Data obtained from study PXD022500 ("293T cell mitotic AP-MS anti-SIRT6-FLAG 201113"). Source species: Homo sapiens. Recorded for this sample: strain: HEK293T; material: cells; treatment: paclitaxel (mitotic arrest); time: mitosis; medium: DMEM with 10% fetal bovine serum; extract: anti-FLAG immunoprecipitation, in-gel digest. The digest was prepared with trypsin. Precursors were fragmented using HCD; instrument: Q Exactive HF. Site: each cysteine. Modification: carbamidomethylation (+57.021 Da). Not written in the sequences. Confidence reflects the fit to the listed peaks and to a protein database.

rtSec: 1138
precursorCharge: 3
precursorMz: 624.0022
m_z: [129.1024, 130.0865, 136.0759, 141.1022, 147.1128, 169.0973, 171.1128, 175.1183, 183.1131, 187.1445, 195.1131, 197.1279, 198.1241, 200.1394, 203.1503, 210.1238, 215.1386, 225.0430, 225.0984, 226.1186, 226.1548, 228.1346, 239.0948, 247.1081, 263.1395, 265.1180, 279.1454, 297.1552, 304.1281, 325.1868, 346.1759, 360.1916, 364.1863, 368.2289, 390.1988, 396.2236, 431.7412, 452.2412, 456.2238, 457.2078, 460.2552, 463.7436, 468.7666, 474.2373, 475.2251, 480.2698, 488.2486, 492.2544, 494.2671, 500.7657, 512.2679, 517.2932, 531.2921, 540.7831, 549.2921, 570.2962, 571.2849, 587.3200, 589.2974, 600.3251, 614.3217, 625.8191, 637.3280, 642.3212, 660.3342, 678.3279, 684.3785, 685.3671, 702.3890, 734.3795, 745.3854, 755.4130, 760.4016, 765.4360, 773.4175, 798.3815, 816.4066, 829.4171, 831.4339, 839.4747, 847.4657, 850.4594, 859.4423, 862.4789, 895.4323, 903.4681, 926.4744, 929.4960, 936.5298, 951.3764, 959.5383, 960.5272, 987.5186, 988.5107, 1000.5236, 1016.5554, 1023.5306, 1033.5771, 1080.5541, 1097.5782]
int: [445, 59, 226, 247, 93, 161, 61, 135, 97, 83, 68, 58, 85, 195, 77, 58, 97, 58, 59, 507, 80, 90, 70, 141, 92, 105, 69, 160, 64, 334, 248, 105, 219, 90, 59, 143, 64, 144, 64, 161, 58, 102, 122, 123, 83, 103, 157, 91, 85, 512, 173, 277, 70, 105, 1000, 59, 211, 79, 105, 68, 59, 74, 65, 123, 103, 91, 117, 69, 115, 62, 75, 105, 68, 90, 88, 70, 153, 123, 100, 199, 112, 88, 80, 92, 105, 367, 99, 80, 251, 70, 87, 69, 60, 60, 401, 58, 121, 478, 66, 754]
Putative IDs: {"APQVYTIPPPK(prop)EQM(ox)AK": "strong, 85%", "another sequence or form": "very weak, 15%"}
Mods: propionylation on K11 and oxidation on M14
Precursor error: +7.6 ppm
Explained intensity: 54%
Backbone bonds with an ion: 9 of 15
Order not shown by the fragments: Y5-T6, P10-A15
Matched peaks:
m/z 549.2921: y9^2
m/z 1097.5782: y9
m/z 500.7657: y8^2
m/z 1033.5771: y9-64
m/z 129.1024: y1-18
m/z 1000.5236: y8
m/z 903.4681: y7
m/z 325.1868: int. PQV
m/z 517.2932: y9-64^2
m/z 346.1759: int. VYT-18
m/z 141.1022: a2
m/z 136.0759: immonium Y
m/z 364.1863: int. VYT
m/z 200.1394: y2-18
m/z 169.0973: b2
m/z 297.1552: b3
m/z 452.2412: y7^2
m/z 396.2236: b4
m/z 642.3212: b6-18
m/z 468.7666: y8-64^2
m/z 702.3890: int. PQVYTI
m/z 755.4130: b7-18
m/z 589.2974: int. PQVYT
m/z 540.7831: y9-17^2
m/z 660.3342: b6
m/z 147.1128: y1
m/z 492.2544: y8-17^2
m/z 368.2289: a4
m/z 773.4175: b7
m/z 279.1454: b3-18
m/z 600.3251: y15^3
m/z 1080.5541: y9-17
m/z 130.0865: y1-17